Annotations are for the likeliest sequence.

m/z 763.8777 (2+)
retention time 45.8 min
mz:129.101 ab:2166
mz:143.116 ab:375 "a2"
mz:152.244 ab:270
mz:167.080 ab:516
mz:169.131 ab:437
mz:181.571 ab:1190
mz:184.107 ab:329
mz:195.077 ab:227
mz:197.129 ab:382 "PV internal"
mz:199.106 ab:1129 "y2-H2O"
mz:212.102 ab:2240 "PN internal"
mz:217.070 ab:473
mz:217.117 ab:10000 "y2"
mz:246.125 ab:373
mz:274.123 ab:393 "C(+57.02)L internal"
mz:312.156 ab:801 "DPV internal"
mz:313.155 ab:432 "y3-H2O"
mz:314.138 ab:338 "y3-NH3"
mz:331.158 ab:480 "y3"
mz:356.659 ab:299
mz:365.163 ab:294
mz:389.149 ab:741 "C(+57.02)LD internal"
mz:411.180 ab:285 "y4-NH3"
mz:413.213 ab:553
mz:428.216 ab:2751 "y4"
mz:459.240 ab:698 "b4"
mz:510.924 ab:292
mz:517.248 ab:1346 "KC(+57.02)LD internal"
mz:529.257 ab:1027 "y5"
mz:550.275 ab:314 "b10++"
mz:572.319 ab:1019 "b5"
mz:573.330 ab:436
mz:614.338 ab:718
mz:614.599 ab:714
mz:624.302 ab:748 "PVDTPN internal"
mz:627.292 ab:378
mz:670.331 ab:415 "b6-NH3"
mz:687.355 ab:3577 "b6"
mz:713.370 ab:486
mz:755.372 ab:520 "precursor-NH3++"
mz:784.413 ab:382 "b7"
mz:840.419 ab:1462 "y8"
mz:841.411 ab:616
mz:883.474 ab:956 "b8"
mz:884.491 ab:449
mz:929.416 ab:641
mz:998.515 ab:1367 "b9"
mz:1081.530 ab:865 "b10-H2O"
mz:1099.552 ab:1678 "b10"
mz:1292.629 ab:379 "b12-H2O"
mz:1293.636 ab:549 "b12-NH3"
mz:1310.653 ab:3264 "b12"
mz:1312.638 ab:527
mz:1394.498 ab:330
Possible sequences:
  GIKC(+57.02)LDPVDTPNPT	very strong, 99%
Modifications: carbamidomethylation on C4; Elemental formula: C65H107N17O23S; Calculated monoisotopic mass: 1525.7446 Da; Error: -2.5 ppm; Bonds covered: 9 of 13; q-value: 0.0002; Source protein: Antileukoproteinase (SLPI, P03973); Precursor neutral mass: 1525.741 Da

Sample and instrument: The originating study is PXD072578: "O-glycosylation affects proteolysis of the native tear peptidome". The sample was prepared from Homo sapiens. Endogenous (native) tear fluid peptides were profiled to characterise circulating O-glycopeptides and how O-glycan proximity affects proteolytic cleavage. Tear fluid from two individual donors and one pooled sample was analysed label-free without enzymatic digestion. Experimental condition: material: tear fluid; extract: endogenous peptides (10 kDa filtrate). The peptides were analyzed without enzymatic digestion. The instrument in this experiment was Orbitrap Eclipse; ions were fragmented by HCD.